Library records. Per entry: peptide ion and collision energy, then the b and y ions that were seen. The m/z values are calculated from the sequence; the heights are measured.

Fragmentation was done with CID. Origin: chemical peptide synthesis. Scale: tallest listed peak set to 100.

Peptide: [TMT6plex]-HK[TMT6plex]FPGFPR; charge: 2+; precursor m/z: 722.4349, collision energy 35
mz=272.172 int=12 "y2",
mz=367.229 int=18 "b1",
mz=419.240 int=5 "y3",
mz=476.262 int=11 "y4",
mz=484.808 int=2 "b4²⁺",
mz=513.318 int=13 "b5²⁺",
mz=539.324 int=25 "y7²⁺",
mz=573.314 int=100 "y5",
mz=586.853 int=52 "b6²⁺",
mz=635.379 int=21 "b7²⁺",
mz=724.487 int=11 "b2",
mz=871.555 int=54 "b3",
mz=968.608 int=5 "b4",
mz=1025.630 int=9 "b5",
mz=1077.641 int=40 "y7",
mz=1172.698 int=38 "b6",
mz=1269.751 int=16 "b7"

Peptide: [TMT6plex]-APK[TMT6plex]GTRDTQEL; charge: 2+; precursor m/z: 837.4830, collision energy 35
mz=301.207 int=12 "b1",
mz=535.348 int=12 "b6²⁺",
mz=592.861 int=93 "b7²⁺",
mz=638.857 int=1 "y9²⁺",
mz=643.385 int=7 "b8²⁺",
mz=687.383 int=78 "y10²⁺",
mz=707.414 int=18 "b9²⁺",
mz=755.518 int=7 "b3",
mz=761.379 int=8 "y6",
mz=771.936 int=100 "b10²⁺",
mz=812.539 int=1 "b4",
mz=862.427 int=2 "y7",
mz=913.587 int=2 "b5",
mz=919.448 int=7 "y8",
mz=1184.715 int=3 "b7",
mz=1373.759 int=36 "y10"

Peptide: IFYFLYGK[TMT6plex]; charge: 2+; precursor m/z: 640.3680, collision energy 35
mz=261.160 int=5 "b2",
mz=376.276 int=21 "y1",
mz=424.223 int=10 "b3",
mz=433.297 int=100 "y2",
mz=510.292 int=16 "y6²⁺",
mz=571.292 int=22 "b4",
mz=583.826 int=1 "y7²⁺",
mz=596.361 int=94 "y3",
mz=684.376 int=43 "b5",
mz=709.445 int=25 "y4",
mz=847.439 int=60 "b6",
mz=856.513 int=15 "y5",
mz=904.460 int=12 "b7",
mz=1019.576 int=7 "y6"

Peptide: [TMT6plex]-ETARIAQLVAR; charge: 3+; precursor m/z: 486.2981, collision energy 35
mz=173.116 int=1 "y3²⁺",
mz=175.119 int=36 "y1",
mz=246.156 int=8 "y2",
mz=293.687 int=1 "y5²⁺",
mz=329.206 int=3 "y6²⁺",
mz=344.203 int=22 "b4²⁺",
mz=345.224 int=27 "y3",
mz=359.213 int=10 "b1",
mz=400.745 int=10 "b5²⁺",
mz=436.264 int=7 "b6²⁺",
mz=458.309 int=38 "y4",
mz=460.260 int=11 "b2",
mz=463.798 int=18 "y8²⁺",
mz=499.317 int=6 "y9²⁺",
mz=500.293 int=22 "b7²⁺",
mz=531.298 int=8 "b3",
mz=549.841 int=29 "y10²⁺",
mz=556.835 int=48 "b8²⁺",
mz=586.367 int=26 "y5",
mz=606.369 int=69 "b9²⁺",
mz=641.888 int=100 "b10²⁺",
mz=657.404 int=18 "y6",
mz=770.488 int=16 "y7",
mz=1112.662 int=1 "b8"

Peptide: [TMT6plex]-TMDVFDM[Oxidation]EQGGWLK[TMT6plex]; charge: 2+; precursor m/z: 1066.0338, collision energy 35
mz=376.276 int=23 "y1",
mz=489.360 int=15 "y2",
mz=577.285 int=69 "b3",
mz=676.354 int=23 "b4",
mz=789.482 int=23 "y5",
mz=823.422 int=15 "b5",
mz=900.929 int=8 "y13²⁺",
mz=917.541 int=15 "y6",
mz=938.449 int=100 "b6",
mz=1193.619 int=38 "y8",
mz=1214.527 int=8 "b8",
mz=1308.646 int=8 "y9",
mz=1455.714 int=8 "y10",
mz=1456.629 int=8 "b11",
mz=1554.782 int=15 "y11",
mz=1755.792 int=8 "b13"

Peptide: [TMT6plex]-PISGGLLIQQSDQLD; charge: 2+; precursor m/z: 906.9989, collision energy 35
mz=440.307 int=20 "b2",
mz=527.339 int=10 "b3",
mz=577.246 int=8 "y5",
mz=584.361 int=3 "b4",
mz=641.382 int=3 "b5",
mz=705.305 int=20 "y6",
mz=754.466 int=23 "b6",
mz=833.364 int=65 "y7",
mz=867.550 int=40 "b7",
mz=946.448 int=20 "y8",
mz=980.634 int=100 "b8",
mz=1059.532 int=12 "y9",
mz=1108.693 int=28 "b9",
mz=1236.751 int=18 "b10",
mz=1286.659 int=5 "y12",
mz=1323.783 int=10 "b11",
mz=1373.691 int=15 "y13",
mz=1438.810 int=5 "b12",
mz=1566.869 int=3 "b13"

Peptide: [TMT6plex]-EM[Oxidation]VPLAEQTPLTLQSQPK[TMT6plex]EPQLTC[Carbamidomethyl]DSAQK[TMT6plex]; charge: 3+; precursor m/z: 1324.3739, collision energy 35
mz=376.276 int=2 "y1",
mz=504.334 int=3 "y2",
mz=506.248 int=7 "b2",
mz=575.371 int=2 "y3",
mz=605.317 int=17 "b3",
mz=662.403 int=41 "y4",
mz=702.369 int=2 "b4",
mz=777.430 int=3 "y5",
mz=815.453 int=7 "b5",
mz=886.491 int=9 "b6",
mz=937.461 int=7 "y6",
mz=980.532 int=93 "y13²⁺",
mz=1015.533 int=12 "b7",
mz=1038.509 int=14 "y7",
mz=1044.562 int=5 "y14²⁺",
mz=1088.078 int=14 "y15²⁺",
mz=1143.592 int=28 "b8",
mz=1151.593 int=9 "y8",
mz=1152.107 int=16 "y16²⁺",
mz=1208.649 int=14 "y17²⁺",
mz=1233.688 int=19 "b18²⁺",
mz=1244.639 int=31 "b9",
mz=1259.173 int=12 "y18²⁺",
mz=1279.651 int=7 "y9",
mz=1298.209 int=64 "b19²⁺",
mz=1315.715 int=2 "y19²⁺",
mz=1346.735 int=2 "b20²⁺",
mz=1364.241 int=67 "y20²⁺",
mz=1376.704 int=69 "y10",
mz=1410.765 int=10 "b21²⁺",
mz=1414.765 int=17 "y21²⁺",
mz=1454.776 int=9 "b11",
mz=1467.307 int=12 "b22²⁺",
mz=1478.794 int=12 "y22²⁺",
mz=1505.747 int=14 "y11",
mz=1543.316 int=19 "y23²⁺",
mz=1555.824 int=5 "b12",
mz=1578.834 int=12 "y24²⁺",
mz=1597.846 int=2 "b24²⁺",
mz=1635.376 int=5 "y25²⁺",
mz=1655.359 int=24 "b25²⁺",
mz=1668.908 int=7 "b13",
mz=1683.903 int=100 "y26²⁺",
mz=1698.875 int=3 "b26²⁺",
mz=1733.437 int=7 "y27²⁺",
mz=1734.394 int=10 "b27²⁺",
mz=1796.967 int=7 "b14",
mz=1798.423 int=12 "b28²⁺",
mz=1806.954 int=5 "y28²⁺",
mz=1863.005 int=5 "y12",
mz=1883.999 int=3 "b15",
mz=1960.057 int=40 "y13"